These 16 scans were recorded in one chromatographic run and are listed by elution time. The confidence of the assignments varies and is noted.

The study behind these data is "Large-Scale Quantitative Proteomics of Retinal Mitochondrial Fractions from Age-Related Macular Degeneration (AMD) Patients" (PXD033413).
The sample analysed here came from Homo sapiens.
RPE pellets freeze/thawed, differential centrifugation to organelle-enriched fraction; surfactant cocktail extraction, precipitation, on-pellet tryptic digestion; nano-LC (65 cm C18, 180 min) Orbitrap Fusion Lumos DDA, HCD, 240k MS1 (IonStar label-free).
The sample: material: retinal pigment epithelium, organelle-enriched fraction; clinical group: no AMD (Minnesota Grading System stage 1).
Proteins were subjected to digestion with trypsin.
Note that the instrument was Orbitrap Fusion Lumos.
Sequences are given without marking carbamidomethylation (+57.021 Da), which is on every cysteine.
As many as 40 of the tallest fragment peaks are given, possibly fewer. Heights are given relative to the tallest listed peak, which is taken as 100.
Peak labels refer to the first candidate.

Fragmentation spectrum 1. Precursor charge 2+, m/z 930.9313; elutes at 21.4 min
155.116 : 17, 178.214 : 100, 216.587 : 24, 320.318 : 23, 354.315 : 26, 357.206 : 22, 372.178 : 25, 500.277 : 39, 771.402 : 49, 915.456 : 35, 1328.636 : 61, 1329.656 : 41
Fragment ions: 500.277 [y4] | 771.402 [y7] | 915.456 [y9] | 1328.636 [y13]
What it could be:
- TDTQSPTNTGSPSSPQQK - 60%

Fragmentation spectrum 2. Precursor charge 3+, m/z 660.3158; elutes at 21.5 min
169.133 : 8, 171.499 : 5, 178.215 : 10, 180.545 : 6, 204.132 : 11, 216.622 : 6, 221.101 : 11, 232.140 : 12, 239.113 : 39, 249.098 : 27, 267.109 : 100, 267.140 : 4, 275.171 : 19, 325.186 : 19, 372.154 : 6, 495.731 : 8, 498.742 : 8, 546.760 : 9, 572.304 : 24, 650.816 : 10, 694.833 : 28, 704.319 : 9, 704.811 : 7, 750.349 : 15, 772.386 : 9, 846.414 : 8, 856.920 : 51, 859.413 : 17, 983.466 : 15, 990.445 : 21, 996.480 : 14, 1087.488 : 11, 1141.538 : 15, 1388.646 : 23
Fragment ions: 204.132 [y2] | 239.113 [a2] | 249.098 [b2-18] | 267.109 [b2] | 275.171 [y3] | 325.186 [int PVQ] | 498.742 [y10^2+] | 572.304 [y6] | 694.833 [y14^2+] | 704.319 [b13^2+] | 750.349 [y15-17^2+] | 772.386 [y8] | 846.414 [b8] | 856.920 [y17^2+] | 859.413 [y9] | 983.466 [b9] | 996.480 [y10] | 1388.646 [y14]
What it could be:
- HEPVQPSAHHSAEPAEAGK - 99%
Modifications: none
Matched intensity: 74%

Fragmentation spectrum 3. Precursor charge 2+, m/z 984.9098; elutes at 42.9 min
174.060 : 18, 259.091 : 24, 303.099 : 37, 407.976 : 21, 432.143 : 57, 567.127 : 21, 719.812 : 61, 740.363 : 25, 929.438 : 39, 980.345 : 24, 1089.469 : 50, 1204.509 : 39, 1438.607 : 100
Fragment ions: 174.060 [b1] | 259.091 [int EE] | 303.099 [b2] | 432.143 [b3] | 719.812 [y14^2+] | 929.438 [y10] | 1089.469 [y11] | 1204.509 [y12] | 1438.607 [y14]
What it could be:
- [+42.0106]-MEEVPHDCPGADSAQAGR - 90%
Modifications: acetylation on the N-terminus
Matched intensity: 82%

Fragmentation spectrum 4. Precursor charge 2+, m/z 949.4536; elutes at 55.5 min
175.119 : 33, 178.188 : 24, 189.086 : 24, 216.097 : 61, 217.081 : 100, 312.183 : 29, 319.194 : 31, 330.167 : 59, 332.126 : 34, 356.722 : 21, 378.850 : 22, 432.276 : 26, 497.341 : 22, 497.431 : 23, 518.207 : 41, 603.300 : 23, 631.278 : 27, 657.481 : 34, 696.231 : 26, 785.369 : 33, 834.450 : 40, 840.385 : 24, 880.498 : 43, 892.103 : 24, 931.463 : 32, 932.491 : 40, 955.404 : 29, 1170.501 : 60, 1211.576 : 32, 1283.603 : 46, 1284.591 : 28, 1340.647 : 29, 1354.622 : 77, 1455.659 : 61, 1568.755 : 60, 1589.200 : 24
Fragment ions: 189.086 [a2] | 217.081 [b2] | 330.167 [b3] | 880.498 [y7] | 1211.576 [y10] | 1340.647 [y11] | 1455.659 [y12] | 1568.755 [y13]
What it could be:
- SEILDESEDYRDTVVK - 90%
Modifications: none
Matched intensity: 30%

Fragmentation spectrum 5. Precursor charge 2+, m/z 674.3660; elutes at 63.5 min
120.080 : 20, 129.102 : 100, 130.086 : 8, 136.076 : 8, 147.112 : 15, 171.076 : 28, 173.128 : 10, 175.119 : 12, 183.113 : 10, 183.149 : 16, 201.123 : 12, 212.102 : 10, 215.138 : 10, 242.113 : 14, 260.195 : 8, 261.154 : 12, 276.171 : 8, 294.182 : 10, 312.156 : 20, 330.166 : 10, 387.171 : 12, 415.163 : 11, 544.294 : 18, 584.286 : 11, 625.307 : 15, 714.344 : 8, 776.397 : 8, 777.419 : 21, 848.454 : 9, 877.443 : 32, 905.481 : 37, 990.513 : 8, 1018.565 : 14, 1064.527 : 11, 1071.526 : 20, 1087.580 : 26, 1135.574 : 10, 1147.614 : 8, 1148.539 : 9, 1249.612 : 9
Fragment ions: 120.080 [imm F] | 129.102 [y1-18] | 130.086 [y1-17] | 147.112 [y1] | 173.128 [a2] | 183.113 [b2-18] | 201.123 [b2] | 276.171 [y2-18] | 294.182 [y2] | 312.156 [b3-18] | 330.166 [b3] | 777.419 [y8] | 848.454 [y9] | 905.481 [y10] | 1018.565 [y11] | 1147.614 [y12]
What it could be:
- ISELGAGNGGVVFK - 99%
Modifications: none
Matched intensity: 49%

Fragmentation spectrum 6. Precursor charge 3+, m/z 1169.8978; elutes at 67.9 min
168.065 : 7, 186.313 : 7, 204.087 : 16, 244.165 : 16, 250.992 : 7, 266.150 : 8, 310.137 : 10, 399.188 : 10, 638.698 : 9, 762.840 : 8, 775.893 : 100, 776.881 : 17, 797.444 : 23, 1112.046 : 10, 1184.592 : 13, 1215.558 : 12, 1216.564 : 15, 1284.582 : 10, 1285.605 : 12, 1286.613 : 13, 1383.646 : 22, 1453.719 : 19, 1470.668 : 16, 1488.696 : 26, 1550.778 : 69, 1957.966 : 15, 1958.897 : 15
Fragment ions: 244.165 [y2] | 266.150 [int APP] | 399.188 [int PTEA] | 775.893 [y16^2+] | 797.444 [y8] | 1112.046 [b22^2+] | 1184.592 [y12] | 1215.558 [b11] | 1216.564 [b11 M+1] | 1284.582 [b12-18] | 1383.646 [b13-18] | 1453.719 [y15] | 1470.668 [b14-18] | 1488.696 [b14] | 1550.778 [y16]
What it could be:
- TSSVVEEHFQASVSPTEAAPPATGDQSPGLGTQPK - 60%

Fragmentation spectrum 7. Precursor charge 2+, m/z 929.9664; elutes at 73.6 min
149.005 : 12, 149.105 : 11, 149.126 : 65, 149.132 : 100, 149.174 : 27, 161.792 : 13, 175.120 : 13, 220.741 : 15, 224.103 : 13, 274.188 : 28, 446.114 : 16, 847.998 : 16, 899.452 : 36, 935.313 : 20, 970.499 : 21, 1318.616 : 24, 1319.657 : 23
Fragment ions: 175.120 [y1] | 274.188 [y2] | 899.452 [y9] | 970.499 [y10]
What it could be:
- SIPSGVSGGFAGPGVAEDVR - 90%
Modifications: none
Matched intensity: 22%

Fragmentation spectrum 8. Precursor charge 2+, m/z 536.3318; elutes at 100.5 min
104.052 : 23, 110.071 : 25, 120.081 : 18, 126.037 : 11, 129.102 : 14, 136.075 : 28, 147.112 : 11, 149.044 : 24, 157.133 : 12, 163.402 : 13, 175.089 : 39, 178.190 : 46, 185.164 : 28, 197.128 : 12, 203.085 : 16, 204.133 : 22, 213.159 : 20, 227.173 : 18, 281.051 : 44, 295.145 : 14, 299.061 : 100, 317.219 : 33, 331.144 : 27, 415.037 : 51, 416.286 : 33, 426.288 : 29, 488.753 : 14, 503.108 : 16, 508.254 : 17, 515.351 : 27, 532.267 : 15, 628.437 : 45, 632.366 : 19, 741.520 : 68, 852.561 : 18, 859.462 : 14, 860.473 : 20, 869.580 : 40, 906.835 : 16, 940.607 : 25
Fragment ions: 104.052 [imm M] | 129.102 [y1-18] | 147.112 [y1] | 175.089 [a2] | 185.164 [int LV-28] | 203.085 [b2] | 204.133 [y2] | 213.159 [int LV] | 227.173 [int LL] | 317.219 [y3] | 331.144 [b3] | 416.286 [y4] | 515.351 [y5] | 628.437 [y6] | 741.520 [y7] | 852.561 [y8-17] | 869.580 [y8] | 940.607 [y9]
What it could be:
- MAQLLVVLGK - 99%
Modifications: none
Matched intensity: 48%

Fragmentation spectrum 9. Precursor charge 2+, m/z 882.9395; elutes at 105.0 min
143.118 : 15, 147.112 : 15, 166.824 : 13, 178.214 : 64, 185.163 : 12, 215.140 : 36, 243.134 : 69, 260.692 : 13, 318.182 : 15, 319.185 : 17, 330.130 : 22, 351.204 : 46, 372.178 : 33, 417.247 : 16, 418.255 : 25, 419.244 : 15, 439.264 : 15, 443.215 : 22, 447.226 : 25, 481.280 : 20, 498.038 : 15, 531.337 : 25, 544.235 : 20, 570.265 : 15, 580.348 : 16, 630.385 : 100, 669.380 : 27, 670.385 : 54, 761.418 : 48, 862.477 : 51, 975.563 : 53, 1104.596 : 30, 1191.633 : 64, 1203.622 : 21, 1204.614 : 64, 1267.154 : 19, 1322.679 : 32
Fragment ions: 147.112 [y1] | 215.140 [a2] | 243.134 [b2] | 330.130 [int EEA] | 372.178 [b3] | 443.215 [b4] | 630.385 [y6] | 761.418 [y7] | 862.477 [y8] | 975.563 [y9] | 1104.596 [y10] | 1191.633 [y11] | 1322.679 [y12]
What it could be:
- LEEAMSELTMPSSVLK - 99%
Modifications: none
Matched intensity: 50%

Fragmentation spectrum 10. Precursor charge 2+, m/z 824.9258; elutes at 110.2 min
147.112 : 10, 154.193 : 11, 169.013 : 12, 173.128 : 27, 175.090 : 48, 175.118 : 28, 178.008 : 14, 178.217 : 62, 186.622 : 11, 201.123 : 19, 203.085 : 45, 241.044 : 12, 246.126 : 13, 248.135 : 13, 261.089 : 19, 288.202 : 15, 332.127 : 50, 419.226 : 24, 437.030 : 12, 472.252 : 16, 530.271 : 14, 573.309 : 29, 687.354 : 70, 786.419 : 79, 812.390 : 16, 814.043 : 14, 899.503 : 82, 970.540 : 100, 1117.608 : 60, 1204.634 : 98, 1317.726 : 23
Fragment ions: 173.128 [int LS-28] | 175.090 [a2] | 175.118 [y1] | 201.123 [int LS] | 203.085 [b2] | 261.089 [int ME] | 288.202 [y2] | 332.127 [b3] | 419.226 [int LSFA] | 573.309 [y5] | 687.354 [y6] | 786.419 [y7] | 899.503 [y8] | 970.540 [y9] | 1117.608 [y10] | 1204.634 [y11] | 1317.726 [y12]
What it could be:
- AMELSFALVNGNNIR - 99%
Modifications: none
Matched intensity: 78%

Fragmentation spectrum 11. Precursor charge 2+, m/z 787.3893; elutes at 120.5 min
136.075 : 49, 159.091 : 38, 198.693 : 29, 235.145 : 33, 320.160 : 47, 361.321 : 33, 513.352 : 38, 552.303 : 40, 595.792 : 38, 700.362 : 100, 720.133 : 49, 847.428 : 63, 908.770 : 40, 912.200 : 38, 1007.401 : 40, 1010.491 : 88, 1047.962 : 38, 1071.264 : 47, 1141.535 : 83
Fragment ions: 136.075 [imm Y] | 235.145 [a2] | 320.160 [b3] | 700.362 [y6] | 847.428 [y7] | 1010.491 [y8] | 1141.535 [y9]
What it could be:
- VYGLMYFGPEELR - 90%
Modifications: none
Matched intensity: 50%

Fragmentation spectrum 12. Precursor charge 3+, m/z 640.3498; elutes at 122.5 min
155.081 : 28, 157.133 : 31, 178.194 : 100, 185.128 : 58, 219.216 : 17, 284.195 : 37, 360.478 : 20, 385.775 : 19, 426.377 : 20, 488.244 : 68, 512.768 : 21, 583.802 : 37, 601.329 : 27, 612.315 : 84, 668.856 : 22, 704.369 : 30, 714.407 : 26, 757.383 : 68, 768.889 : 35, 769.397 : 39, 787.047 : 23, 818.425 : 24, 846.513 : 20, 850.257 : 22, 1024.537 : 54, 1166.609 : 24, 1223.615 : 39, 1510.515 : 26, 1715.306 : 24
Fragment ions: 155.081 [int GP] | 157.133 [a2] | 185.128 [b2] | 284.195 [b3] | 488.244 [y4] | 583.802 [y10^2+] | 601.329 [y5] | 612.315 [y11^2+] | 668.856 [y12^2+] | 704.369 [y13^2+] | 714.407 [y6] | 768.889 [y14^2+] | 769.397 [y14^2+ M+1] | 818.425 [y15^2+] | 1166.609 [y10] | 1223.615 [y11]
What it could be:
- LAVVEALGPMSHLLPSER - 99%
Modifications: none
Matched intensity: 58%

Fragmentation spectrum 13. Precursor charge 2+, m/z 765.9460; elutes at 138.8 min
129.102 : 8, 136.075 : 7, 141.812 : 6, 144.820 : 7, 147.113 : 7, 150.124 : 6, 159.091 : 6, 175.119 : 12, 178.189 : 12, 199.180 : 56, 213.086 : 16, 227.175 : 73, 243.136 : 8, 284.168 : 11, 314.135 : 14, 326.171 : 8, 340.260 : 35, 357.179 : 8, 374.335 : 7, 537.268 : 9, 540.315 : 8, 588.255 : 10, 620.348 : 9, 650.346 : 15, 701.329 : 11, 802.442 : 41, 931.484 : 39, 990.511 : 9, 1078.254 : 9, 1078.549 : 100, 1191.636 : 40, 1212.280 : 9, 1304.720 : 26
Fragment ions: 175.119 [y1] | 199.180 [a2] | 227.175 [b2] | 243.136 [int EI] | 340.260 [b3] | 357.179 [int NEI] | 802.442 [y7] | 931.484 [y8] | 1078.549 [y9] | 1191.636 [y10] | 1304.720 [y11]
What it could be:
- ILLIFEGTNEILR - 99%
Modifications: none
Matched intensity: 68%

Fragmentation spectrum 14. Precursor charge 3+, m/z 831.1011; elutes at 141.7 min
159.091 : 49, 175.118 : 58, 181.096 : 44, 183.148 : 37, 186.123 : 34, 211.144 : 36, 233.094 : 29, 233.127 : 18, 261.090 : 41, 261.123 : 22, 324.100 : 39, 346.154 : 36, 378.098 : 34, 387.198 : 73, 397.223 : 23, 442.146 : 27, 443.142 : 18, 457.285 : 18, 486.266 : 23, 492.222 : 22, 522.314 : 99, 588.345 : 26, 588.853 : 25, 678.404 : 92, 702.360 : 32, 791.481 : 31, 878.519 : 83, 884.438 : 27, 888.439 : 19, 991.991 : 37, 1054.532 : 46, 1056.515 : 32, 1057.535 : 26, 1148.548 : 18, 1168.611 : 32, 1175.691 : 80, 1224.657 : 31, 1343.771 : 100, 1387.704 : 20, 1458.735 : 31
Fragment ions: 159.091 [imm W] | 175.118 [y1] | 183.148 [int PL-28] | 211.144 [int PL] | 233.094 [a2] | 261.090 [b2] | 397.223 [int PLW] | 492.222 [int WTGF] | 522.314 [y4] | 588.345 [y11^2+] | 678.404 [y6] | 702.360 [int PLWTGF] | 791.481 [y7] | 878.519 [y8] | 1175.691 [y11] | 1343.771 [y13]
What it could be:
- MEPLWTGFWPAPSLSLGVPLHR - 90%
Modifications: none
Matched intensity: 53%
Another precursor seems to contribute: YCGKPYTYAYGLGLNHFVPDR (3+, m/z 831.06): 324.100 [b2] | 387.198 [y3] | 486.266 [y4] | 884.438 [y7] | 1387.704 [y12] | 1458.735 [y13]

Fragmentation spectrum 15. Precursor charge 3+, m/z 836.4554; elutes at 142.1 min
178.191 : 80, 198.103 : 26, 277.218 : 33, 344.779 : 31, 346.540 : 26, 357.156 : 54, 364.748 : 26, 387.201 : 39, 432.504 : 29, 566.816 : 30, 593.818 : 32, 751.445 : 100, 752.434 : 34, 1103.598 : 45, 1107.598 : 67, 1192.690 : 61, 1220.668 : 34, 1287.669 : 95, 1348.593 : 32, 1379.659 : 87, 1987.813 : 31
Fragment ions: 357.156 [int PMQ] | 751.445 [b7] | 1103.598 [y9] | 1107.598 [b10]
What it could be:
- DRIPGIVPMQIPSPEVFEELIK - 60%

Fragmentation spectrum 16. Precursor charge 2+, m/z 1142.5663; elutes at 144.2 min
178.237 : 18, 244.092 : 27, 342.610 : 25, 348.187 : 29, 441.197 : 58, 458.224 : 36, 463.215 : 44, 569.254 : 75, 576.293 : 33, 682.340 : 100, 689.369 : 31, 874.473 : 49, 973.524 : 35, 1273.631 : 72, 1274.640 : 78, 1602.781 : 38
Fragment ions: 244.092 [int DQ] | 348.187 [y3] | 441.197 [b4] | 458.224 [int TLDQ] | 463.215 [y4] | 569.254 [b5] | 576.293 [y5] | 682.340 [b6] | 874.473 [y8] | 973.524 [y9] | 1273.631 [y12] | 1274.640 [y12 M+1] | 1602.781 [y15]
What it could be:
- [-17.0265]-QTLDQLSEIGQDVGQLLDNSK - 90%
Modifications: cyclisation to pyroglutamate on the N-terminus
Matched intensity: 90%